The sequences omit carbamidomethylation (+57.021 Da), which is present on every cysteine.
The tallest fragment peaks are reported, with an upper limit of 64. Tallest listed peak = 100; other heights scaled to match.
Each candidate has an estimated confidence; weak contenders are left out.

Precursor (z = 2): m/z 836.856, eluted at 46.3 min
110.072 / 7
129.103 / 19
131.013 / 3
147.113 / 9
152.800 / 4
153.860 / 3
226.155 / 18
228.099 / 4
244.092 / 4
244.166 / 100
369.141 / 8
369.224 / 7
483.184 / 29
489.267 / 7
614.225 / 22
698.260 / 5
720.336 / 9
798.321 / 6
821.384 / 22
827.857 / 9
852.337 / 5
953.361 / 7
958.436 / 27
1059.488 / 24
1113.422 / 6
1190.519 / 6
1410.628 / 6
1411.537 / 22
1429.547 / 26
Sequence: (-17.03)-QGAENMTHTCASGTPK (99%)
PTMs: cyclisation to pyroglutamate on the N-terminus
Theoretical neutral mass: 1671.6981 Da
Explained intensity: 87%
Protein: Serine/threonine-protein kinase N3 (PKN3, Q6P5Z2)
Position in protein: 122-137
Order not shown by the fragments: Q1-E4, C10-A11, S12-T14
Peak annotations:
y1: 147.11
y2: 244.17
y5: 489.27
y7: 720.34
y8: 821.38
y9: 958.44
y10: 1059.49
b4: 369.14
b5: 483.18
b6: 614.23
b8: 852.34
b14: 1429.55
y1-H2O: 129.10
y2-H2O: 226.16
b14-H2O: 1411.54
precursor-H2O(2+): 827.86
int(EN): 244.09
imm(H): 110.07

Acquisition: Sample species: Homo sapiens. Sample conditions: strain: HEK293T; material: cells; method: Q Exactive, data-dependent MS/MS. Peptides were produced with trypsin as the protease. Fragmentation mode: HCD.